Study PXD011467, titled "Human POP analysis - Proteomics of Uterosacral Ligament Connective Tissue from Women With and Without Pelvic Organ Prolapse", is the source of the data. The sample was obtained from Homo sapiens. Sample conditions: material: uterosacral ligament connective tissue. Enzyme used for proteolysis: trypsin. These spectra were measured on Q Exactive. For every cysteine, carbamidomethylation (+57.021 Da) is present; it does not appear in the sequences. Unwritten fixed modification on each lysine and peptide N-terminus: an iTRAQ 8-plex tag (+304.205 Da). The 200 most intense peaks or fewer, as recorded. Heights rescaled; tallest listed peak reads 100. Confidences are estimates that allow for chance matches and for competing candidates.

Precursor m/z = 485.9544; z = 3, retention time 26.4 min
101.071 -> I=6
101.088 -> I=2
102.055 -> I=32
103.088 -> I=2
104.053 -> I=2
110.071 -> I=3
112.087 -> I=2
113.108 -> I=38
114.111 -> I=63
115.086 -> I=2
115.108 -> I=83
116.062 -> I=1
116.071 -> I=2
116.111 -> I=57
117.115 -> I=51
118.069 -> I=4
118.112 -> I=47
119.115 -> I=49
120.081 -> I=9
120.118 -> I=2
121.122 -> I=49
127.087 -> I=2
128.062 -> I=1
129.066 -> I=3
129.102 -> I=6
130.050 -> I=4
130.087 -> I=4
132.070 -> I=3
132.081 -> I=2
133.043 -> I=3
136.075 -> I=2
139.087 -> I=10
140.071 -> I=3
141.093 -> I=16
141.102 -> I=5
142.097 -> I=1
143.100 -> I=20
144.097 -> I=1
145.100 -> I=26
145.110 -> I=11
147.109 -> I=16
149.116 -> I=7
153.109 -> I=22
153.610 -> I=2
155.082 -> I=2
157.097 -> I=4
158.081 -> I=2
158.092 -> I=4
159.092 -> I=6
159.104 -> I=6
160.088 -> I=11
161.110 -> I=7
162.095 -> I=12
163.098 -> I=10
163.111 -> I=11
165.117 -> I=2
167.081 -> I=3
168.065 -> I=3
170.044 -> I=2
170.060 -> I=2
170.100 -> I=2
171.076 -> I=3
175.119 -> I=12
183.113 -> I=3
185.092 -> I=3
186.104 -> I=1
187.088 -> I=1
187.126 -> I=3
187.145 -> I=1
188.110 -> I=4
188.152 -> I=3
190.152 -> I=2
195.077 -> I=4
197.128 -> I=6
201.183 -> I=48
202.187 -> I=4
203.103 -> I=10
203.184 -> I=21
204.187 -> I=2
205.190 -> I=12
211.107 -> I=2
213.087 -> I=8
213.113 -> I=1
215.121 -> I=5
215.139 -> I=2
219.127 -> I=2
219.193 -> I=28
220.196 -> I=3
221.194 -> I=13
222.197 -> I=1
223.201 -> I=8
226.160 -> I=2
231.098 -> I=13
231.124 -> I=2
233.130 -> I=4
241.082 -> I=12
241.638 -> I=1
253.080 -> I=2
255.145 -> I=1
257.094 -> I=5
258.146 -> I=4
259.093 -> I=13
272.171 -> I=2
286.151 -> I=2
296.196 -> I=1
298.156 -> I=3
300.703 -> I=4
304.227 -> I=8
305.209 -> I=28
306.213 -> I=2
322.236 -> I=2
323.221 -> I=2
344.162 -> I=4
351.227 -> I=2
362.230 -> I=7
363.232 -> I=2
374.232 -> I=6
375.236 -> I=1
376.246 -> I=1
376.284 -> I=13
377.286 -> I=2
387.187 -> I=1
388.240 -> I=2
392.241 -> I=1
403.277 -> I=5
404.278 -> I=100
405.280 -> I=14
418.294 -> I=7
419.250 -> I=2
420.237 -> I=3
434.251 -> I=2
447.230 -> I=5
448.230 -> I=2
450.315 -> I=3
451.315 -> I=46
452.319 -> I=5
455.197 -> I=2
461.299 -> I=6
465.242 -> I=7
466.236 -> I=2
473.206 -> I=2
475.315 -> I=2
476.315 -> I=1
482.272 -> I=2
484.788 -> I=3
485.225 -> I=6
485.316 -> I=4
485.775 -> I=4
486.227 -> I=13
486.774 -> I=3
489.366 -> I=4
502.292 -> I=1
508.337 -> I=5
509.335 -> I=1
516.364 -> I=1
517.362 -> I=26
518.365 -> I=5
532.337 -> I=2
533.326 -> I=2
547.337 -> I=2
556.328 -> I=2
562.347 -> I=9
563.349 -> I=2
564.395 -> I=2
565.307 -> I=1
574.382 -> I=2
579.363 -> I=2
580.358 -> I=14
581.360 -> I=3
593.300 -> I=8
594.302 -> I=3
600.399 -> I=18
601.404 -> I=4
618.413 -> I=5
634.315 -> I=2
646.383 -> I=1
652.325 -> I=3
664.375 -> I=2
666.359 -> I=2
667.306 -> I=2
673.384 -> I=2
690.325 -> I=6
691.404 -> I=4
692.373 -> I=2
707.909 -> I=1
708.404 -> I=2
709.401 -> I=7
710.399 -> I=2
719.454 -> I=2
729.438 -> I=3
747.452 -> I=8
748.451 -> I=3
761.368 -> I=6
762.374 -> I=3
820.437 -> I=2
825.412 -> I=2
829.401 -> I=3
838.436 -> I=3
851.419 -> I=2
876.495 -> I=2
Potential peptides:
- VITEEEK | 0.98
Calculated mass: 1454.8442 Da
Precursor mass error: -1.9 ppm
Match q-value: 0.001
Precursor neutral mass: 1454.841 Da
Peak annotations: 102.055 (immonium E), 113.108 (reporter), 114.111 (reporter), 115.108 (reporter), 116.111 (reporter), 117.115 (reporter), 118.112 (reporter), 119.115 (reporter), 120.118 (reporter), 121.122 (reporter), 226.160 (y1 2+), 305.209 (whole tag), 306.213 (whole tag 13C), 376.284 (a1), 377.286 (a1 13C), 404.278 (b1), 405.280 (b1 13C), 451.315 (y1), 452.319 (y1 13C), 489.366 (a2), 517.362 (b2), 518.365 (b2 13C), 562.347 (y2-H2O), 563.349 (y2-H2O 13C), 580.358 (y2), 581.360 (y2 13C), 600.399 (b3-H2O), 601.404 (b3-H2O 13C), 618.413 (b3), 692.373 (y3-NH3), 709.401 (y3), 710.399 (y3 13C), 719.454 (a4), 729.438 (b4-H2O), 747.452 (b4), 748.451 (b4 13C), 820.437 (y4-H2O), 838.436 (y4), 876.495 (b5)